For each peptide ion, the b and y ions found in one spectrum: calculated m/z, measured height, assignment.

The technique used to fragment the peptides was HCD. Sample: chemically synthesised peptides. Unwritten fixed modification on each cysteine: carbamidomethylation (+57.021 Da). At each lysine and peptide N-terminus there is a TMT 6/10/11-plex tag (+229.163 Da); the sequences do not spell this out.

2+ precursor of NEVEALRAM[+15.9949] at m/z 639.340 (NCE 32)
• 166.05=22 [y1]
• 237.09=18 [y2]
• 344.21=21 [b1]
• 473.26=47 [b2]
• 521.30=100 [b7(2+)]
• 556.82=37 [b8(2+)]
• 572.32=41 [b3]
• 577.31=25 [y5]
• 701.37=90 [b4]
• 706.36=11 [y6]
• 772.40=92 [b5]
• 805.42=24 [y7]
• 885.49=61 [b6]
• 934.47=12 [y8]

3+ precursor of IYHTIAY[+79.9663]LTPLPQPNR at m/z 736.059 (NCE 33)
• 175.12=3 [y1]
• 306.17=12 [y5(2+)]
• 322.19=12 [b3(2+)]
• 343.25=3 [b1]
• 362.71=1 [y6(2+)]
• 372.72=36 [b4(2+)]
• 386.21=14 [y3]
• 411.24=6 [y7(2+)]
• 429.26=14 [b5(2+)]
• 461.76=3 [y8(2+)]
• 464.78=37 [b6(2+)]
• 506.32=6 [b2]
• 514.27=2 [y4]
• 586.29=100 [b7(2+)]
• 611.33=48 [y5]
• 642.83=19 [b8(2+)]
• 693.36=8 [b9(2+)]
• 724.41=6 [y6]
• 741.88=4 [b10(2+)]
• 744.42=12 [b4]
• 798.43=2 [b11(2+)]
• 821.46=85 [y7]
• 857.51=11 [b5]
• 922.51=22 [y8]
• 928.55=4 [b6]
• 1035.59=8 [y9]
• 1171.58=2 [b7]
• 1278.62=4 [y10]
• 1284.66=2 [b8]
• 1349.66=9 [y11]

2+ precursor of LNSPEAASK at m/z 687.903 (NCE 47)
• 343.25=56 [b1]
• 376.28=100 [y1]
• 457.30=64 [b2]
• 463.31=44 [y2]
• 534.34=26 [y3]
• 544.33=21 [b3]
• 605.38=23 [y4]
• 641.38=11 [b4]
• 770.42=19 [b5]
• 831.48=23 [y6]
• 841.46=19 [b6]

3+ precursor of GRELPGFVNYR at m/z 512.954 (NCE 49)
• 175.12=100 [y1]
• 222.15=90 [b2(2+)]
• 286.67=34 [b3(2+)]
• 287.19=20 [b1]
• 338.18=22 [y2]
• 343.21=14 [b4(2+)]
• 391.74=7 [b5(2+)]
• 420.25=63 [b6(2+)]
• 426.72=2 [y7(2+)]
• 443.29=9 [b2]
• 452.23=24 [y3]
• 493.78=35 [b7(2+)]
• 543.32=6 [b8(2+)]
• 551.29=29 [y4]
• 572.34=9 [b3]
• 600.34=8 [b9(2+)]
• 685.42=5 [b4]
• 698.36=16 [y5]
• 755.38=48 [y6]
• 839.49=17 [b6]
• 852.44=45 [y7]
• 965.52=6 [y8]
• 986.56=7 [b7]

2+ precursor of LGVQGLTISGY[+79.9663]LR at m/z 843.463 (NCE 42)
• 175.12=91 [y1]
• 288.20=12 [y2]
• 343.25=68 [b1]
• 400.28=100 [b2]
• 499.34=53 [b3]
• 531.23=5 [y3]
• 588.25=17 [y4]
• 627.40=40 [b4]
• 675.29=28 [y5]
• 684.42=53 [b5]
• 788.37=14 [y6]
• 797.51=29 [b6]
• 889.42=16 [y7]
• 898.56=31 [b7]
• 1002.50=6 [y8]
• 1011.64=6 [b8]
• 1059.52=18 [y9]
• 1098.67=4 [b9]
• 1155.69=6 [b10]
• 1286.65=3 [y11]
• 1343.67=12 [y12]
• 1511.81=7 [b12]

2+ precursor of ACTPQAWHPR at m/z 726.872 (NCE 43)
• 175.12=49 [y1]
• 272.17=100 [y2]
• 301.21=58 [b1]
• 409.23=23 [y3]
• 461.24=59 [b2]
• 562.29=96 [b3]
• 595.31=15 [y4]
• 666.35=10 [y5]
• 787.40=77 [b5]
• 794.41=5 [y6]
• 858.43=89 [b6]
• 891.46=52 [y7]
• 992.51=10 [y8]
• 1044.51=24 [b7]
• 1152.54=16 [y9]
• 1278.63=9 [b9]

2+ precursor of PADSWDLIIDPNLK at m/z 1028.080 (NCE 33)
• 376.28=18 [y1]
• 398.26=6 [b2]
• 489.36=7 [y2]
• 513.29=34 [b3]
• 600.32=6 [b4]
• 603.40=2 [y3]
• 700.46=100 [y4]
• 786.40=3 [b5]
• 815.48=9 [y5]
• 901.43=17 [b6]
• 928.57=6 [y6]
• 1014.51=9 [b7]
• 1041.65=3 [y7]
• 1127.59=7 [b8]
• 1154.73=3 [y8]
• 1240.68=3 [b9]
• 1269.76=1 [y9]
• 1355.70=17 [b10]
• 1542.87=2 [y11]

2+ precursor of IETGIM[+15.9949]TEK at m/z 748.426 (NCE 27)
• 343.25=100 [b1]
• 376.28=79 [y1]
• 472.30=91 [b2]
• 505.32=20 [y2]
• 573.34=41 [b3]
• 606.37=21 [y3]
• 630.37=20 [b4]
• 743.45=54 [b5]
• 753.40=33 [y4]
• 890.49=19 [b6]
• 923.51=36 [y6]
• 1024.55=44 [y7]
• 1120.58=34 [b8]
• 1153.60=48 [y8]